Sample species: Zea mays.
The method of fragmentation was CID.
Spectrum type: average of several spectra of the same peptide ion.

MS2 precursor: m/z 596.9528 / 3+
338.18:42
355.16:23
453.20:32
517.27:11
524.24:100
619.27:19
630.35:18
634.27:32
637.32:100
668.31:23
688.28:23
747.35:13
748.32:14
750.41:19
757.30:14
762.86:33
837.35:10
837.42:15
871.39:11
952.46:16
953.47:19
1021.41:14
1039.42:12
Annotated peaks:
* 338.18 = y2
* 355.16 = internal PEQ
* 453.20 = y3
* 524.24 = y4
* 619.27 = b5
* 637.32 = y5
* 688.28 = internal PEQFAD
* 748.32 = b6-18
* 750.41 = y6
* 762.86 = y13^2+
* 837.35 = b7
* 837.42 = y7
* 952.46 = y8
* 953.47 = y8 iso1
* 1021.41 = b9-18
* 1039.42 = b9
Interpretation: YTPEQFADSLIADYR
How sure: very high
Runners-up: none close
Intensity explained: 80%